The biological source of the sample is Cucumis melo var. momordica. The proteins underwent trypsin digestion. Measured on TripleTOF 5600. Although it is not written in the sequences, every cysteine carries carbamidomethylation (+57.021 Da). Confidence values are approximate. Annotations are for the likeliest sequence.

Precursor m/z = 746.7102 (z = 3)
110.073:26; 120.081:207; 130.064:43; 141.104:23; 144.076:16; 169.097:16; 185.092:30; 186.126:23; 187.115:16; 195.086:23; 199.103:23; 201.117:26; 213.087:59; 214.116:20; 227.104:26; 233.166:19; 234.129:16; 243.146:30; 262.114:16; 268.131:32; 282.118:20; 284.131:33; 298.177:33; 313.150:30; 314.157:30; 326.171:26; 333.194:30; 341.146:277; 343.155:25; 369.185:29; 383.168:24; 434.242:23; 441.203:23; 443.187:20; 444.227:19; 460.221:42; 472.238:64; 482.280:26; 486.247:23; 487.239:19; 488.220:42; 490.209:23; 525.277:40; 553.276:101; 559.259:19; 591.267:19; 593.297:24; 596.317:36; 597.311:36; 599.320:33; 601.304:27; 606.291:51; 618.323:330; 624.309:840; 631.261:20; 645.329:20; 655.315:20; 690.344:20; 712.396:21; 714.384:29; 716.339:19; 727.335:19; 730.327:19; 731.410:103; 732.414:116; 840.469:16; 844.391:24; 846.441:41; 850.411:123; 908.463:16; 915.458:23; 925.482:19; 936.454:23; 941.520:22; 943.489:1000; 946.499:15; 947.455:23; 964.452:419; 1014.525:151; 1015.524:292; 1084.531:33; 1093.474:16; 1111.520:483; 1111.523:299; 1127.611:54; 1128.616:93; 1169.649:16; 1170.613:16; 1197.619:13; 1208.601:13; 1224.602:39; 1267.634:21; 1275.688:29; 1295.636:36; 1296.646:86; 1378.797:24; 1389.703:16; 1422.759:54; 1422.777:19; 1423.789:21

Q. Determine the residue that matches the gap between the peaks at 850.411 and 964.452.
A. Gap of 114.041 observed, consistent with residue mass 114.043 for asparagine (N).

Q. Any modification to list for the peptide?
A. Modifications to report: none.

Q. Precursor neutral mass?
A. 2237.109 Da [(m/z − 1.00728) × 3].

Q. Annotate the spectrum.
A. 110.073 -> imm(H), 120.081 -> imm(F), 141.104 -> int AP-28, 169.097 -> int AP, 185.092 -> int PS, 195.086 -> b2, 213.087 -> int PD, 227.104 -> int PE, 268.131 -> b6-18^2, 282.118 -> b3, 298.177 -> int IPS, 326.171 -> int PDI, 333.194 -> y2, 341.146 -> int PEN, 383.168 -> b4, 434.242 -> y3, 525.277 -> a6, 553.276 -> b6, 596.317 -> a7, 601.304 -> y5-17, 606.291 -> b7-18, 618.323 -> y5, 624.309 -> b7, 714.384 -> y6-17, 731.410 -> y6, 846.441 -> y7, 850.411 -> b9, 925.482 -> y8-18, 936.454 -> a10, 943.489 -> y8, 964.452 -> b10, 1014.525 -> y9, 1111.520 -> b11, 1127.611 -> y10, 1224.602 -> b12, 1295.636 -> b13

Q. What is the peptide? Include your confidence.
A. HGSTGLAPENFLAPDIPSTWK, 99%

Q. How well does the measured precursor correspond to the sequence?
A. Calculated m/z: 746.7112; error: -1.3 ppm.

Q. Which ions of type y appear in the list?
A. y2, y3, y5, y6, y7, y8, y9 and y10.